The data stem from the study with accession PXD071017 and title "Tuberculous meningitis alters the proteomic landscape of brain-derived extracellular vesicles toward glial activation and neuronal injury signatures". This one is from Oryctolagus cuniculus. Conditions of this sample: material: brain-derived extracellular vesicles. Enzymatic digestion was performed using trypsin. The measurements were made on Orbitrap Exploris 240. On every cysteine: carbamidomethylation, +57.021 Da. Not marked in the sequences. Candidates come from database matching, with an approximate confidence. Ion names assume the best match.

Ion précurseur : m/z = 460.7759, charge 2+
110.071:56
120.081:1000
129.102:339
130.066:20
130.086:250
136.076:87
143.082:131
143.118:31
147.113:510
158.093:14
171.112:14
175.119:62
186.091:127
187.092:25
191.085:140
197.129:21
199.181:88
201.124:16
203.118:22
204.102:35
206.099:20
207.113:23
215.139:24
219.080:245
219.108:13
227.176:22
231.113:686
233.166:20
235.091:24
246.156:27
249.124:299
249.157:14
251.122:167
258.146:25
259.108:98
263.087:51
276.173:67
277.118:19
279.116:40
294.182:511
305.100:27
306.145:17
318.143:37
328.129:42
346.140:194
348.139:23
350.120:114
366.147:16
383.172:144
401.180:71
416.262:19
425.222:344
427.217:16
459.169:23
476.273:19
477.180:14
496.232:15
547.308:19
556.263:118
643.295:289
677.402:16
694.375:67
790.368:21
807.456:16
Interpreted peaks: y1 = 147.113, y4 = 476.273, y5 = 547.308, y6 = 694.375, y7 = 807.456, b2 = 227.176, y1-H2O = 129.102, y1-NH3 = 130.086, y2-H2O = 258.146, a2 = 199.181, int FAS = 306.145, Imm-F = 120.081
Rank 1: LLFASLEK, confident, 98%
Modifications: none; Formula: C44H73N9O12; Theoretical neutral mass: 919.5379 Da; Bond coverage: 5 of 7; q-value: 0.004